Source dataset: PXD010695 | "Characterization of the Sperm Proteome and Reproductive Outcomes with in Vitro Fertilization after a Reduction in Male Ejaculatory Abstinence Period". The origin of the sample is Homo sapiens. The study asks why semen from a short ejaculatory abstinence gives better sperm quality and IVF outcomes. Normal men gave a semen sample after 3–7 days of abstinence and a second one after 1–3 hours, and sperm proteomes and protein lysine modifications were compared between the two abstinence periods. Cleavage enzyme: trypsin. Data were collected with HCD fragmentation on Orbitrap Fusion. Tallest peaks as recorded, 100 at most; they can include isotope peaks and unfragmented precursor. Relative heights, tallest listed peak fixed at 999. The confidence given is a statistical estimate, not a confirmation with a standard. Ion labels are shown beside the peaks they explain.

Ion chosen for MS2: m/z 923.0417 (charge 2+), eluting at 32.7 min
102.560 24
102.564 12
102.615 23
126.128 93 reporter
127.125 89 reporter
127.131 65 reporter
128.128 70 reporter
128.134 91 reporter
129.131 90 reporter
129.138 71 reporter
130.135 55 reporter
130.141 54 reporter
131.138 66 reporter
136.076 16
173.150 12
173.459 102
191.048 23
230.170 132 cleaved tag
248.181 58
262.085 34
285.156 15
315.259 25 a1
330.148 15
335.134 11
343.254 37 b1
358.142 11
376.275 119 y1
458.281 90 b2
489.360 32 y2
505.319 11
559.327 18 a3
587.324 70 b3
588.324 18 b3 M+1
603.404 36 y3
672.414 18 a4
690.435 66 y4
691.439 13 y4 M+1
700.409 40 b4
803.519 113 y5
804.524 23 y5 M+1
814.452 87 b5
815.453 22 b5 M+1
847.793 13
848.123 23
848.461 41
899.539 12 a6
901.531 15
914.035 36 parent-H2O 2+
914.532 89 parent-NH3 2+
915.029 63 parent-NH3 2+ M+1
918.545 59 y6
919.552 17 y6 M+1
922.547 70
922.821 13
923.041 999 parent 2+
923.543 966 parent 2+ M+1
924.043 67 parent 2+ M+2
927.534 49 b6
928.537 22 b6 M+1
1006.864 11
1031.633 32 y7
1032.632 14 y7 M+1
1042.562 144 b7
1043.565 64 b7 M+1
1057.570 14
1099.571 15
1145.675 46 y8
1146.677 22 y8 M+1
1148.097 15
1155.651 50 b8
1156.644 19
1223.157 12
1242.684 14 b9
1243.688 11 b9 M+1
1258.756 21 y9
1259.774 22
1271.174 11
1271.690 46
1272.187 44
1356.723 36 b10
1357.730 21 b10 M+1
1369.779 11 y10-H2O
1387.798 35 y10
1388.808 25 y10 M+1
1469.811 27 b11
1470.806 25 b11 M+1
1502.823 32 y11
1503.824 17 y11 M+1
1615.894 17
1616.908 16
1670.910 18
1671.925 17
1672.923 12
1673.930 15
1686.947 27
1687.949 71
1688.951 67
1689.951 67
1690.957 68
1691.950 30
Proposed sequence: [TMT6plex]-LDELNIDISNIK[TMT6plex]
Match confidence: 99%
Close rivals: n/a
Mods: a TMT 6/10/11-plex tag on the N-terminus and a TMT 6/10/11-plex tag on K12
Chemical formula: C76[13C]8H143N17[15N]2O26
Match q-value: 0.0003
Taxon: Homo sapiens